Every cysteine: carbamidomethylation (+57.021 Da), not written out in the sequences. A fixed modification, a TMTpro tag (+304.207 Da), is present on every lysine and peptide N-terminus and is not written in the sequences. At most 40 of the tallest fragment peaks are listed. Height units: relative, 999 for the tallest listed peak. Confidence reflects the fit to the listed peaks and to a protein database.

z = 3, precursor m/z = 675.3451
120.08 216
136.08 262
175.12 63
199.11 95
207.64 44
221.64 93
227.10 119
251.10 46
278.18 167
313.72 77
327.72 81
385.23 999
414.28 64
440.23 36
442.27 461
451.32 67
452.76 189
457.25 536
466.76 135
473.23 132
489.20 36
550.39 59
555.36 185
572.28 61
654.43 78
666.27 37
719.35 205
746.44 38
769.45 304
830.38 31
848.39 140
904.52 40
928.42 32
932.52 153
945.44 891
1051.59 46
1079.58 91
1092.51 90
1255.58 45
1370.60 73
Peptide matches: {"HLVDYFPEFDGPQR": 0.99}
Elemental formula: C88[13C]7H135N21[15N]2O26 | Share of listed intensity explained: 91% | Bond coverage: 11 of 13 | Protein: Guanine nucleotide-binding protein subunit alpha-11 (Gna11, P21278) | Residues: 287-300 | Measured neutral mass: 2023.013 Da | Peptide ends: one end was not made by the enzyme | Order not shown by the fragments: G11-Q13
Fragment assignments:
m/z 120.08: F immonium
m/z 136.08: Y immonium
m/z 175.12: y1
m/z 199.11: internal PE-CO
m/z 221.64: b1++
m/z 227.10: internal PE
m/z 278.18: b2++
m/z 327.72: b3++
m/z 385.23: b4++
m/z 414.28: a1
m/z 440.23: y4-NH3
m/z 442.27: b1
m/z 457.25: y4
m/z 466.76: b5++
m/z 473.23: y8++
m/z 489.20: internal PEFD
m/z 555.36: b2
m/z 572.28: y5
m/z 654.43: b3
m/z 719.35: y6
m/z 769.45: b4
m/z 830.38: y7-H2O
m/z 848.39: y7
m/z 904.52: a5
m/z 928.42: y8-NH3
m/z 932.52: b5
m/z 945.44: y8
m/z 1051.59: a6
m/z 1079.58: b6
m/z 1092.51: y9
m/z 1255.58: y10
m/z 1370.60: y11

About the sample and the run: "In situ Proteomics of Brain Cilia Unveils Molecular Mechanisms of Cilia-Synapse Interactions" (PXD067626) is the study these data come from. Species sampled: Mus musculus. The sample was digested using trypsin. MS2 fragmentation method: HCD.